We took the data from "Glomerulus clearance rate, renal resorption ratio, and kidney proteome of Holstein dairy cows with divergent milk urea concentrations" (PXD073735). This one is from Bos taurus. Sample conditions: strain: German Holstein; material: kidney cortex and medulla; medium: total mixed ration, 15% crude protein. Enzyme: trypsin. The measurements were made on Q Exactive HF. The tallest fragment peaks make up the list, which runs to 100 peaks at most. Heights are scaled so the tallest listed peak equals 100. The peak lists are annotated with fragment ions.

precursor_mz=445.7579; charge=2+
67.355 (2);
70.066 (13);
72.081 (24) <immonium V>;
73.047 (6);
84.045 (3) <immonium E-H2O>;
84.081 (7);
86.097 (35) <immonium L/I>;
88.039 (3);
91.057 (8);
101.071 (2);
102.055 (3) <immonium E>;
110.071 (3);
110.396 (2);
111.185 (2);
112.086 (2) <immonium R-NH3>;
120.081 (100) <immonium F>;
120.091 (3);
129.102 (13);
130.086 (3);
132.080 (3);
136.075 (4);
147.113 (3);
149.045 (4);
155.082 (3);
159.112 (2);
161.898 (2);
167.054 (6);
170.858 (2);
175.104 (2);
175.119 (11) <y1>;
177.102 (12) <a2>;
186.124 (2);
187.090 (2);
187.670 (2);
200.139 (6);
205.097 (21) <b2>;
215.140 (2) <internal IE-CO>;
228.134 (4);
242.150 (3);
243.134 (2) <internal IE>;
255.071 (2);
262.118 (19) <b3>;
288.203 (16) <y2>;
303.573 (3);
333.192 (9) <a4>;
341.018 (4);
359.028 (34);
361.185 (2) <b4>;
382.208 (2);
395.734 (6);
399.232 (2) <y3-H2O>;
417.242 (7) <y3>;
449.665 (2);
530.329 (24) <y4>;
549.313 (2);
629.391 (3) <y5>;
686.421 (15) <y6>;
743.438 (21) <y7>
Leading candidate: FGGVIELR
Est. probability: 99%
Formula: C41H67N11O11 | Calculated mass: 889.5022 Da | Mass error: -1.0 ppm | Explained intensity: 66% | Bond coverage: 7 of 7 | Protein: Ribose-5-phosphate isomerase (RPIA, Q3T186) | Protein positions: 187-194 | Taxon: Bos taurus | Residues whose order the peaks leave open: none